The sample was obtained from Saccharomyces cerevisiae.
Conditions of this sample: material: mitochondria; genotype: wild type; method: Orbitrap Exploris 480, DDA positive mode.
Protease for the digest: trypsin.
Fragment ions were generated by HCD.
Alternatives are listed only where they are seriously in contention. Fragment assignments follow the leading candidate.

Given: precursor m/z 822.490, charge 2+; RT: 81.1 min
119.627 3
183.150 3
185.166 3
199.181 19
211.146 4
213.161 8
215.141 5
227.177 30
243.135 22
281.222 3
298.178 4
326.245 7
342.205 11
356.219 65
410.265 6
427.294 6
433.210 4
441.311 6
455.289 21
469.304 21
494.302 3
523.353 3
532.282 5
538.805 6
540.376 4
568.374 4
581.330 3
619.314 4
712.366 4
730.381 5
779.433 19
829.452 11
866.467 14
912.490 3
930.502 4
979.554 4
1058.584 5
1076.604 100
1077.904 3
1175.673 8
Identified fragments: y4 = 494.302, y5 +S = 581.330, y7 +PT = 779.433, y8 +S = 866.467, y9 +L = 979.554, y10 +P = 1076.604, y10²⁺ = 538.805, y11 +V = 1175.673, b2 +IL = 227.177, b3 +E = 356.219, b4 +L = 469.304, b5 +V = 568.374, y10-H2O = 1058.584, a2 = 199.181, a4 = 441.311, a5 = 540.376, int. PL-CO = 183.150, int. LV-CO = 185.166, int. PL = 211.146, int. LV = 213.161, int. LE-CO = 215.141, int. LE = 243.135, int. PLS = 298.178, int. ELV = 342.205, int. PTSF = 433.210, int. LELV = 455.289, int. PTSFV = 532.282
Sequences that fit:
* ILELVPLSPTSFVTK [99%]
PTMs: none
Theoretical neutral mass: 1642.9546 Da
Intensity explained: 87%
Backbone bonds with an ion: 9 of 14
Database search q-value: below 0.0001
Protein: Peroxisomal acyl-coenzyme A thioester hydrolase 1 (TES1, P41903)
Taxon: Saccharomyces cerevisiae
Order taken from the database: P9-T10, F12-K15